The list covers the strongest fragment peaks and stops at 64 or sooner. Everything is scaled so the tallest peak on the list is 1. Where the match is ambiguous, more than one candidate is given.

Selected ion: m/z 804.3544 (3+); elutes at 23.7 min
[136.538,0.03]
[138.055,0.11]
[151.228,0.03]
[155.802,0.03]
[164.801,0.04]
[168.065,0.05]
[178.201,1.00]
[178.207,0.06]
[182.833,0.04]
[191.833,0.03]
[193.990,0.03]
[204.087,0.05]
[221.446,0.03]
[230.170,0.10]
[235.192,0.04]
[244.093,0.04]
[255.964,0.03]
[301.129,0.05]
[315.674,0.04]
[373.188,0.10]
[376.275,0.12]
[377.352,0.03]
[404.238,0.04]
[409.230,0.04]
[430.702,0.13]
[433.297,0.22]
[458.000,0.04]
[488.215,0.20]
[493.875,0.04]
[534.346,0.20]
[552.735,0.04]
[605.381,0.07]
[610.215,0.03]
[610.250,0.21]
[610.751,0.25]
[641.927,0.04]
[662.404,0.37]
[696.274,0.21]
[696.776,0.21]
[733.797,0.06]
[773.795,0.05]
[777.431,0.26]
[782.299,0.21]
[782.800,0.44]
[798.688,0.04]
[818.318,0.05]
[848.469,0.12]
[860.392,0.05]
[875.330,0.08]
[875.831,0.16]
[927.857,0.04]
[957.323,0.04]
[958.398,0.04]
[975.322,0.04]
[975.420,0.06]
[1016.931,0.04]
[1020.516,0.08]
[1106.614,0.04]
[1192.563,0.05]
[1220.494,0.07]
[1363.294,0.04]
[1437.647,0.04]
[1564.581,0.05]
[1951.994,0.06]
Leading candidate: [TMT6plex]-ERDDDDEDGDGDADGATGK[TMT6plex]
Assignment confidence: 0.99
Alternatives: none
Elemental formula: C88[13C]8H149N25[15N]2O45 | Monoisotopic mass: 2410.0410 Da | Mass error: +0.2 ppm | Matched intensity: 55% | Bond coverage: 14 of 18 | From protein: Methionine aminopeptidase 2 (Metap2, O08663) | Residues: 80-98 | Organism: Mus musculus | Stretches of unproven order: E1-D3, G9-D10, G11-D12
Ions assigned:
376.275  y1
433.297  y2
534.346  y3
605.381  y4
662.404  y5
777.431  y6
848.469  y7
1020.516  y9
1192.563  y11
315.674  b3 2+
373.188  b4 2+
860.392  b5
430.702  b5 2+
975.420  b6
488.215  b6 2+
552.735  b7 2+
610.250  b8 2+
696.274  b10 2+
782.299  b12 2+
875.330  b14 2+
958.398  b6-NH3
244.093  int. GDA
230.170  intact tag
610.751  b8 2+ 13C
696.776  b10 2+ 13C
875.831  b14 2+ 13C

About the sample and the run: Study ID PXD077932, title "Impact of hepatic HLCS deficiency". In terms of species, the sample is from Mus musculus. Recorded for this sample: run type: fraction series; material: liver; genotype: Hlcs floxed; time: 24 h fasted; tmt mix: eGFP-injected control and iCre-injected Hlcs liver knockout; fraction: 22. The proteins were cleaved with trypsin. How were the spectra acquired? On Orbitrap Fusion Lumos, using HCD.